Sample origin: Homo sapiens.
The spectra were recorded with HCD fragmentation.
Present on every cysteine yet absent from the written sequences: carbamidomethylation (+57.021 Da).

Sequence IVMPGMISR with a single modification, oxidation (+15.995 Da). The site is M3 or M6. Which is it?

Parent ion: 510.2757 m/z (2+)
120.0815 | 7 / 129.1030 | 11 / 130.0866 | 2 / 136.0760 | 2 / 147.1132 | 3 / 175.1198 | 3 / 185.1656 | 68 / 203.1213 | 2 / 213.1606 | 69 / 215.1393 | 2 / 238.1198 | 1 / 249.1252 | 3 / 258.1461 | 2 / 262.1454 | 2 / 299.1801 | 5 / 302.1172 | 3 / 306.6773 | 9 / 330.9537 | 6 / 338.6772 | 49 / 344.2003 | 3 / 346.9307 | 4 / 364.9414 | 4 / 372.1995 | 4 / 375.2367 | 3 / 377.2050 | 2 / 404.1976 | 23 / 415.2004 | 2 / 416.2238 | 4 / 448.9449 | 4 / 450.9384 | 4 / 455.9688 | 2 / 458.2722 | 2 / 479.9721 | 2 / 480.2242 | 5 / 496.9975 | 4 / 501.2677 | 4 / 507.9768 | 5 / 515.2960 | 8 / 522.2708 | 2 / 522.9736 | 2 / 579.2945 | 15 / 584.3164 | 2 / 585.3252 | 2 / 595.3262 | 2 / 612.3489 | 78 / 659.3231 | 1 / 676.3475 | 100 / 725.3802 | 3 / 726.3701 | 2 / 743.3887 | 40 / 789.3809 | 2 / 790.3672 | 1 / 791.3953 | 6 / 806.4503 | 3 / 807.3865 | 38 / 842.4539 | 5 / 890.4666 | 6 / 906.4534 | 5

Site: M6. Peptide: IVMPGM(+15.99)ISR. The assignment to M6 agrees with y6++ at 338.6772, y5+ at 579.2945 and y6+ at 676.3475, while the assignment to M3 does not.

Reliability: confident
Matched peaks: 676.3475 (y6+); 612.3489 (y6-CH4SO+); 213.1606 (b2+); 185.1656 (a2+); 338.6772 (y6++); 743.3887 (y7-CH4SO+); 807.3865 (y7+); 404.1976 (y7++); 579.2945 (y5+); 306.6773 (y6-CH4SO++); 515.2960 (y5-CH4SO+); 906.4534 (y8+); 842.4539 (y8-CH4SO+); 372.1995 (y7-CH4SO++); 501.2677 (prec-H2O++); 302.1172 (int(PGM(+15.99))); 375.2367 (y3+); 175.1198 (y1+); 344.2003 (b3+); 522.2708 (y4+); 458.2722 (y4-CH4SO+); 789.3809 (y7-H2O+); 415.2004 (int(PGM(+15.99)I)); 659.3231 (y6-NH3+); 790.3672 (y7-NH3+)